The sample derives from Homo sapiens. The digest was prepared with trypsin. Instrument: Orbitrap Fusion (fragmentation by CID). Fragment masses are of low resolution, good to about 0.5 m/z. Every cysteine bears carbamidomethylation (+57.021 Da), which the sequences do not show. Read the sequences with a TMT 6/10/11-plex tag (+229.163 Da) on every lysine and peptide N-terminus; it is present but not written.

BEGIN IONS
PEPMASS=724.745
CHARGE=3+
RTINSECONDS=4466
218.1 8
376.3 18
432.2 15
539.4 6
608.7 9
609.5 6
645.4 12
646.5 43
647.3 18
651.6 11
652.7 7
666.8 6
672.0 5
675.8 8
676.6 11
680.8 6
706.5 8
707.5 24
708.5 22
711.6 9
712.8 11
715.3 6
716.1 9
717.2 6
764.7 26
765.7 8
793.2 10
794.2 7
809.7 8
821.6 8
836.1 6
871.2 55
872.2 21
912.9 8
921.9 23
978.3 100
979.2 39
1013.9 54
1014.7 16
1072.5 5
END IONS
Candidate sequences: {"NDEELNKLLGGVTIAQ": 0.99}
Calculated monoisotopic mass: 2171.2203 Da | Bonds covered: 8 of 15 | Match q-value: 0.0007 | Observed mass: 2171.213 Da
Marked peaks: y2 at 218.1, y4 at 432.2, y7 at 645.4, b7^2 at 651.6, y11^2 at 672.0, b9^2 at 764.7, y13^2 or b10^2 at 793.2, b11^2 at 821.6, b12^2 at 871.2, b13-H2O^2 or b13-NH3^2 at 912.9, b13^2 at 921.9, b14^2 at 978.3, b15^2 at 1013.9